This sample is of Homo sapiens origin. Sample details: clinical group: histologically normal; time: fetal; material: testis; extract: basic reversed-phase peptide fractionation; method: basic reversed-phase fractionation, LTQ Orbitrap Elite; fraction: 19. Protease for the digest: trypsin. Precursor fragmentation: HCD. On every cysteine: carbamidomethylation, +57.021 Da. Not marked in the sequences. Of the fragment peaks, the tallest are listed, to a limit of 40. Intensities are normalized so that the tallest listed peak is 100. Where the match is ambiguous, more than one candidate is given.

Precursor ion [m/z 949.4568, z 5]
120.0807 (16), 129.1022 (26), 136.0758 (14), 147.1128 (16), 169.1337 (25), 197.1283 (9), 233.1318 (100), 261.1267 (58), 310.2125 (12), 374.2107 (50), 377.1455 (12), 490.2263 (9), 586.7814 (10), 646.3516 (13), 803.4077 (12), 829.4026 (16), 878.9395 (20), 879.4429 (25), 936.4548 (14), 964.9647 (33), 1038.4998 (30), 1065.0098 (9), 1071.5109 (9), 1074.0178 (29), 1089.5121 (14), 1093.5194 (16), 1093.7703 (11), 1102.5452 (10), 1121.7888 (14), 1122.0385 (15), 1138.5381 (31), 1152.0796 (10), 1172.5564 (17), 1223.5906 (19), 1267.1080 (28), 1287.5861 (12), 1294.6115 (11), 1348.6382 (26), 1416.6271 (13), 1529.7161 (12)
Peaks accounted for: 120.0807 imm F; 129.1022 y1-H2O; 136.0758 imm Y; 147.1128 y1; 197.1283 b2-CH4SO; 233.1318 a2; 261.1267 b2; 310.2125 b3-CH4SO; 374.2107 b3; 377.1455 int. NDF; 490.2263 int. LNDF; 586.7814 y9++; 646.3516 y5; 829.4026 y13++; 878.9395 y14++; 879.4429 y14++ iso1; 936.4548 y15++; 964.9647 y16++; 1038.4998 y17++; 1065.0098 y18-H2O++; 1071.5109 y8; 1074.0178 y18++; 1138.5381 y19++; 1172.5564 y9; 1223.5906 y21++; 1267.1080 y22++; 1287.5861 y10; 1348.6382 y23++; 1416.6271 y11; 1529.7161 y12
Call: M[Oxidation]LLNDFLNDQNRDKNSIYSGLEAFGDVKLEDTYFDRDVEK, 90%
Elemental formula: C207H316N54O72S
Bonds covered: 19 of 39
Taxon: Homo sapiens